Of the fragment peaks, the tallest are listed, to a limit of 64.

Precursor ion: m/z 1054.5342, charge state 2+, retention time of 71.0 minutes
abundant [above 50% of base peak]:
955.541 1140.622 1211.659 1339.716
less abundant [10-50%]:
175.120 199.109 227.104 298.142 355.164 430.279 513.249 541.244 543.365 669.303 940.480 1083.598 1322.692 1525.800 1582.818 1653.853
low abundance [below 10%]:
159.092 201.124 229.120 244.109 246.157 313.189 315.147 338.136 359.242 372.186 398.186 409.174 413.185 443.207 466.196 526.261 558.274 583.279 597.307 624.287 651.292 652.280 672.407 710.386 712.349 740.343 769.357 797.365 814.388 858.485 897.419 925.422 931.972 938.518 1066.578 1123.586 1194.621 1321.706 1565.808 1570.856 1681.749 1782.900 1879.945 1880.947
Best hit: VEPEAGWQAGQPWELALAR [very high, 99%]
Elemental formula: C96H142N26O28 | Precursor mass error: +2.4 ppm | Explained intensity: 87% | Bond coverage: 17 of 18 | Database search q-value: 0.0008 | From protein: Apolipoprotein E (APOE, Q7M2U7) | Protein positions: 44-62 | Taxon: Zalophus californianus | Measured neutral mass: 2107.054 Da
Marked peaks:
* 159.092 = immonium W
* 175.120 = y1
* 199.109 = int EP-CO
* 201.124 = a2
* 227.104 = int EP
* 229.120 = b2
* 244.109 = int GW
* 246.157 = y2
* 298.142 = int PEA
* 315.147 = int WQ
* 355.164 = int PEAG
* 359.242 = y3
* 413.185 = int PWE
* 430.279 = y4
* 443.207 = int AGWQ
* 541.244 = int QPWE
* 543.365 = y5
* 583.279 = b6
* 597.307 = int PWELA
* 669.303 = int PEAGWQ
* 672.407 = y6
* 710.386 = int PWELAL
* 769.357 = b7
* 858.485 = y7
* 897.419 = b8
* 931.972 = y17-NH3^2
* 938.518 = y8-NH3
* 940.480 = y17^2
* 955.541 = y8
* 1066.578 = y9-NH3
* 1083.598 = y9
* 1123.586 = y10-NH3
* 1140.622 = y10
* 1194.621 = y11-NH3
* 1211.659 = y11
* 1321.706 = y12-H2O
* 1322.692 = y12-NH3
* 1339.716 = y12
* 1525.800 = y13
* 1565.808 = y14-NH3
* 1582.818 = y14
* 1653.853 = y15
* 1782.900 = y16
* 1879.945 = y17
* 1880.947 = y17 13C

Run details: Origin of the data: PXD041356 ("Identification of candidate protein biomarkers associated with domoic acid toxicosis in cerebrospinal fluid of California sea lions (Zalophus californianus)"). The sample comes from Zalophus californianus. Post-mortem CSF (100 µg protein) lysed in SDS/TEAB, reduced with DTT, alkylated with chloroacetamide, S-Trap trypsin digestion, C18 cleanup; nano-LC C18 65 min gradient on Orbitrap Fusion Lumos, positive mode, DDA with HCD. The sample: material: cerebrospinal fluid; setting: stranded animals in rehabilitation, collected post-mortem. The protease here was trypsin. The instrument used was Orbitrap Fusion Lumos.